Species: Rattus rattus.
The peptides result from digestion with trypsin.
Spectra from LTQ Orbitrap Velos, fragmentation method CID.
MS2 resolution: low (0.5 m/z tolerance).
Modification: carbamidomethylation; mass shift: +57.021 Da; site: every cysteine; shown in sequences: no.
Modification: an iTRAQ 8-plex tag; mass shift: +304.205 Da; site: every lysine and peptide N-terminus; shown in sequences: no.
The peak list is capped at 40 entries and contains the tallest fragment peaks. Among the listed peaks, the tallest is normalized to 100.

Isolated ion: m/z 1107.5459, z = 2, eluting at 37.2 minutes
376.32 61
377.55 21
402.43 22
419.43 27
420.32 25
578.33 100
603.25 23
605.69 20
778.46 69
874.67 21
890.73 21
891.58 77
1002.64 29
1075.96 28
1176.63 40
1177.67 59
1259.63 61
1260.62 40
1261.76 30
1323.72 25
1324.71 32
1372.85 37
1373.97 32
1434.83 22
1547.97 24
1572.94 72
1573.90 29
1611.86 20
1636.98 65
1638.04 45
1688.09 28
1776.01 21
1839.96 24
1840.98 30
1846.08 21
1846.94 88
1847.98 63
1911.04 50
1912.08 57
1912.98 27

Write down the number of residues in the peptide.
Number of residues: 18.

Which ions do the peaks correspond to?
y3 +DER 419.43 | y5 +AL 603.25 | y8 +SAL 874.67 | y9 +Q 1002.64 | y11 +SS 1176.63 | y12 +M(+15.99) 1323.72 | y15 +AEI 1636.98 | b1 +A 376.32 | b3 +SD 578.33 | b5 +AE 778.46 | b6 +I 891.58 | b13 1611.86 | b16 +ALD 1911.04 | y15 isotope 1638.04 | b16 isotope 1912.08

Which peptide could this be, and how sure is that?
{"ASDAEIM(+15.99)SSQSALALDER": "99%"}

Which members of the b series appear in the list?
b1, b3, b5, b6, b13 and b16.

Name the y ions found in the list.
y3, y5, y8, y9, y11, y12 and y15.

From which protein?
Microtubule-associated protein 1B (Map1b, P15205, Rattus norvegicus), residues 1470 to 1487.

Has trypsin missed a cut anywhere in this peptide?
No missed sites.